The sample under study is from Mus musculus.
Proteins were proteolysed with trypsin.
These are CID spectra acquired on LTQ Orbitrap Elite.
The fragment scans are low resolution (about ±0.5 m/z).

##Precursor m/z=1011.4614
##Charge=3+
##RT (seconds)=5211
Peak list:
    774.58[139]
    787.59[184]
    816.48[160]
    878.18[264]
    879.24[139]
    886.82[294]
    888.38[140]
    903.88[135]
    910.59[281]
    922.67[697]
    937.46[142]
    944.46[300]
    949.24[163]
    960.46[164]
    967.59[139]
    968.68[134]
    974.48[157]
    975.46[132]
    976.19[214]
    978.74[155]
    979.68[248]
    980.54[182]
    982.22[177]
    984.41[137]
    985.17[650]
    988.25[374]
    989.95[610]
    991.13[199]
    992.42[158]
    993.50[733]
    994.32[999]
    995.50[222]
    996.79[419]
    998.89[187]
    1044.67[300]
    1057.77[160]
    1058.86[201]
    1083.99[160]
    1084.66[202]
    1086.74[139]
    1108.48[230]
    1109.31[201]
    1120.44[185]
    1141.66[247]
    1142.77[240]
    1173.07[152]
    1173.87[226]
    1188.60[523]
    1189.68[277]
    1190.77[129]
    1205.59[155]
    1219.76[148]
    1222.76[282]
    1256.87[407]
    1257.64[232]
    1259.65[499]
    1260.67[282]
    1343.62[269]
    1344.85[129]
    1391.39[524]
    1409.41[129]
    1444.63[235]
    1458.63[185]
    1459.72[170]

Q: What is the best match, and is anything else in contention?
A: LTEDEVEKLMAGQEDSNGCINYEAFVK (90%)

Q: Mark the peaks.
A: 787.59 = b14++; 888.38 = b16++; 922.67 = y17++; 944.46 = b8; 988.25 = y18++; 1188.60 = b10; 1189.68 = b10 M+1; 1257.64 = y11; 1259.65 = b11; 1260.67 = b11 M+1; 1444.63 = b13